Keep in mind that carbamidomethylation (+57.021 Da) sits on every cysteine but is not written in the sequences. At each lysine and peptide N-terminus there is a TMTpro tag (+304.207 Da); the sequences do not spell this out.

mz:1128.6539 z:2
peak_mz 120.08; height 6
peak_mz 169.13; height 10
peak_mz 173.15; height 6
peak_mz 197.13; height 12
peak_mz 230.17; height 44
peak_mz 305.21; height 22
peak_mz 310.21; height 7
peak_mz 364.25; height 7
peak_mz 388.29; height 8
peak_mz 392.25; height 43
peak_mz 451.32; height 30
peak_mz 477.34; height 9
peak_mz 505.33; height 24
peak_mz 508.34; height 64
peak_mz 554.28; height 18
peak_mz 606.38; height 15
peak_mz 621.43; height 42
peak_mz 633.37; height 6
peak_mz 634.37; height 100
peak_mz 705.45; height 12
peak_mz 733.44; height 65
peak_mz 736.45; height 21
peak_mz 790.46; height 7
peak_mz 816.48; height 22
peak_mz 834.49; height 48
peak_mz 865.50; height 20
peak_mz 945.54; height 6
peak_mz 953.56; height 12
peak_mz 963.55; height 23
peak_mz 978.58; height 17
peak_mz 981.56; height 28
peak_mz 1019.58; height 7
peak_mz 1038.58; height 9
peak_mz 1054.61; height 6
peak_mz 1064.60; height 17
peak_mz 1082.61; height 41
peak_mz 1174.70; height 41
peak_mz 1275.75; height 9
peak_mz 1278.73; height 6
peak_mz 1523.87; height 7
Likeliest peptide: SLEVTFTPVIEDIGK [99%]
Mods: only the fixed ones
Formula: C91[13C]14H172N18[15N]4O31
Calculated mass: 2255.2910 Da
Bonds covered: 13 of 14
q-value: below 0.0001
Protein match: Vascular cell adhesion protein 1 (VCAM1, P19320)
Residues: 177-191
Organism: Homo sapiens
Order not fixed by the main ion series: P8-V9
Annotation:
* 451.32 = y1
* 508.34 = y2
* 621.43 = y3
* 736.45 = y4
* 865.50 = y5
* 978.58 = y6
* 1174.70 = y8
* 1275.75 = y9
* 1523.87 = y11
* 392.25 = b1
* 505.33 = b2
* 634.37 = b3
* 733.44 = b4
* 834.49 = b5
* 981.56 = b6
* 1082.61 = b7
* 1278.73 = b9
* 816.48 = b5-18
* 963.55 = b6-18
* 1064.60 = b7-18
* 364.25 = a1
* 477.34 = a2
* 606.38 = a3
* 705.45 = a4
* 953.56 = a6
* 1054.61 = a7
* 169.13 = internal PV-28
* 197.13 = internal PV
* 310.21 = internal PVI
* 554.28 = internal PVIED
* 120.08 = imm. F
* 305.21 = whole tag

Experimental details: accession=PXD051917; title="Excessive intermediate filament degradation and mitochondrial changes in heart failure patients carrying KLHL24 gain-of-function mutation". Organism of origin: Homo sapiens. The enzyme used for digestion was trypsin. Peptides were fragmented with HCD and the spectra were recorded on Orbitrap Exploris 480.